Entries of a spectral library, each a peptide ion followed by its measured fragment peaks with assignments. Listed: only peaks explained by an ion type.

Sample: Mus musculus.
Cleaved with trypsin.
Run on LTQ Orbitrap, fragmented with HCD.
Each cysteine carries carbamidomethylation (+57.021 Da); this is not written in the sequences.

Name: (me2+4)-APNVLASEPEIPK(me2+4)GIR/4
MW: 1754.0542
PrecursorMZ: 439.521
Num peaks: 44
141.065 3 int AS-H2O
158.092 3 y1-NH3
159.076 2 int AS
175.119 19 y1
189.087 10 int SE-CO
199.073 7 int SE-H2O
199.108 18 int EP-CO
201.153 2 b2
212.103 11 int PN
217.082 6 int SE
227.103 45 int EP
287.199 2 a3
301.718 31 y5++
311.173 3 int PNV
314.542 12 y8+++
315.197 34 b3
340.188 6 int PEI
345.226 8 y3
358.260 30 y6++
386.271 25 a4
413.776 5 y7-H2O++
414.266 79 b4
422.782 13 y7++
428.318 4 int IPK(me2+4)G
471.308 100 y8++
499.351 3 a5
505.377 3 y4
526.826 15 y9-H2O++
527.349 29 b5
535.829 2 y9++
579.346 5 y10++
585.405 11 y5-NH3
598.387 15 b6
602.430 73 y5
614.865 4 y11++
654.412 3 int PEIPK(me2+4)G
667.405 10 b7-H2O
685.417 4 b7
698.480 2 y6-NH3
715.511 20 y6
826.548 2 y7-H2O
844.557 15 y7
924.588 3 y8-NH3
941.611 26 y8
Estimated confidence: 90%

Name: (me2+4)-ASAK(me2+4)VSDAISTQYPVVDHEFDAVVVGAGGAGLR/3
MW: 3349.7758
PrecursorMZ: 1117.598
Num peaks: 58
110.071 23 imm. H
136.076 25 imm. Y
169.134 17 int PV-CO
175.119 28 y1
185.128 6 int AI
197.128 21 int PV
212.102 9 int TQ-H2O
230.112 9 int TQ
253.093 21 int DH
262.169 12 b3
267.108 10 int HE
328.200 6 y3-NH3
352.161 8 int VDH
382.136 16 int DHE
394.326 27 a4
397.748 20 b8++
411.222 21 int PVVD
422.322 64 b4
454.288 23 b9++
473.282 8 y5
488.799 21 b10-H2O++
493.394 12 a5
497.808 13 b10++
521.391 27 b5
529.202 9 int DHEF
530.311 31 y6
539.326 14 b11-H2O++
548.282 8 int PVVDH
601.343 9 y7
608.419 10 b6
612.356 10 b12++
641.334 9 y8-NH3
658.364 39 y8
693.893 6 b13++
723.450 88 b7
757.430 43 y9
777.901 6 y16++
794.487 93 b8
856.498 51 y10
879.573 7 a9
907.571 66 b9
955.571 27 y11
976.594 20 b10-H2O
994.602 17 b10
1026.608 100 y12
1077.631 21 b11-H2O
1095.656 9 b11
1141.635 32 y13
1205.703 13 b12-H2O
1223.706 36 b12
1288.700 58 y14
1417.749 31 y15
1418.748 33 y15 13C
1554.807 34 y16
1669.835 13 y17
1670.828 17 y17 13C
1965.037 8 y20
1966.039 12 y20 13C
Estimated confidence: 90%

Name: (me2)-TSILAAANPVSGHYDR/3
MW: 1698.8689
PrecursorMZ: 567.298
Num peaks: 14
110.071 3 imm. H
136.075 15 imm. Y
158.092 15 y1-NH3
175.119 100 y1
199.107 7 b2-H2O
443.286 10 b4
514.323 16 b5
585.362 23 b6
629.312 17 y12++
656.398 9 b7
734.325 34 y6
770.443 10 b8
833.380 12 y7
930.438 19 y8
Estimated confidence: 90%